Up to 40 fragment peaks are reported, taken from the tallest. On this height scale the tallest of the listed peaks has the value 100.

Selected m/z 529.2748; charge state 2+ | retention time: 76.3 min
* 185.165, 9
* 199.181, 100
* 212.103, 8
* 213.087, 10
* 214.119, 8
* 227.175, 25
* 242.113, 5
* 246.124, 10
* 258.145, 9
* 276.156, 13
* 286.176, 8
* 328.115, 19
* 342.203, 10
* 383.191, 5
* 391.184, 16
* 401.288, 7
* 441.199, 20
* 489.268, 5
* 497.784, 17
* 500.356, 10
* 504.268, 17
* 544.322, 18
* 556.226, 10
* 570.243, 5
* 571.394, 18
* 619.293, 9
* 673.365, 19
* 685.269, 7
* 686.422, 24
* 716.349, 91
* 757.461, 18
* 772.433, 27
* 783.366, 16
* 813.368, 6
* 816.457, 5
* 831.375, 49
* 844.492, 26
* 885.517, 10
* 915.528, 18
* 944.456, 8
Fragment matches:
m/z 199.181: a2
m/z 213.087: DP internal
m/z 227.175: b2
m/z 258.145: y2-H2O
m/z 276.156: y2
m/z 328.115: DPD internal
m/z 342.203: b3
m/z 391.184: y3
m/z 441.199: IDPD internal
m/z 504.268: y4
m/z 570.243: PDIDE internal
m/z 619.293: y5
m/z 716.349: y6
m/z 813.368: y7-H2O
m/z 831.375: y7
m/z 944.456: y8
Ranked matches:
* LIDPDIDEK - almost certain, 99%
Mods: none
Cleavages seen: 7 of 8
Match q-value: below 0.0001
Taxon: Chlorobaculum tepidum
Neutral mass: 1056.535 Da
Probable second peptide in the scan: TAIVEGIAQR [z=2] - b3 286.176, y5 544.322, y6 673.365, y7 772.433, y8 885.517

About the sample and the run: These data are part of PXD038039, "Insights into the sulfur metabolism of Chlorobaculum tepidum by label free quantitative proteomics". The sample is from Chlorobaculum tepidum TLS. Digestion: trypsin. Dissociation method: HCD.